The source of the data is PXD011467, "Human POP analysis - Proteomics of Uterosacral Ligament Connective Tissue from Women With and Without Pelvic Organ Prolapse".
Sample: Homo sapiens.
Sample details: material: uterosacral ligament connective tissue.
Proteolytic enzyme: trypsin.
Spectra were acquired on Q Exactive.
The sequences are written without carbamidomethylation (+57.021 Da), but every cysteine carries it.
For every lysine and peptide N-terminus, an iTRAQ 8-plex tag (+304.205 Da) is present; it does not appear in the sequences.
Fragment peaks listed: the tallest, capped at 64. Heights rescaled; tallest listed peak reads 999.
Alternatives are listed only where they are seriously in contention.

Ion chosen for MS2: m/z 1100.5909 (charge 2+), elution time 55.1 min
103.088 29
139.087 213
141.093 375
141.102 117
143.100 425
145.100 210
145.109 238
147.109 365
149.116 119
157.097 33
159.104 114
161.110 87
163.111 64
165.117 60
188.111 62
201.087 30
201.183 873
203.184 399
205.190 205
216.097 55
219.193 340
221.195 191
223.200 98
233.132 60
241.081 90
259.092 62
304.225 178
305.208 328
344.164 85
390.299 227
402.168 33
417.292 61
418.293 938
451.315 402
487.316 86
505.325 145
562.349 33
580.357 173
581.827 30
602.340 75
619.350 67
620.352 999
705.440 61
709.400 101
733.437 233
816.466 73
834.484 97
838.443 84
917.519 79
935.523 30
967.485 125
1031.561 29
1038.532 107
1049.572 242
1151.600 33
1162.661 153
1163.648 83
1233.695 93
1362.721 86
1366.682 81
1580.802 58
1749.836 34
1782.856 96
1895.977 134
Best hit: ISDLTTNLAEEEEK
Assignment confidence: confident
Theoretical neutral mass: 2199.1732 Da
Cleavages seen: 13 of 13
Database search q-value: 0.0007
Protein: Myosin-11 (MYH11, P35749)
Species: Homo sapiens
Measured neutral mass: 2199.167 Da
Stretches of unproven order: none
Fragment assignments: {"620.352": "b3", "418.293": "b1", "451.315": "y1", "305.208": "tag ion", "1049.572": "b7", "733.437": "b4", "390.299": "a1", "580.357": "y2", "1162.661": "b8", "505.325": "b2", "967.485": "y5", "1038.532": "y6", "709.400": "y3", "834.484": "b5", "1782.856": "y13", "1233.695": "b9", "241.081": "int EE-18", "1362.721": "b10", "487.316": "b2-18", "838.443": "y4", "1366.682": "y9", "917.519": "b6-18", "602.340": "b3-18", "816.466": "b5-18", "259.092": "int EE", "705.440": "a4", "1580.802": "y11", "216.097": "int TN", "1749.836": "b13", "562.349": "y2-18", "1151.600": "y7", "201.087": "int AE", "935.523": "b6", "1031.561": "b7-18"}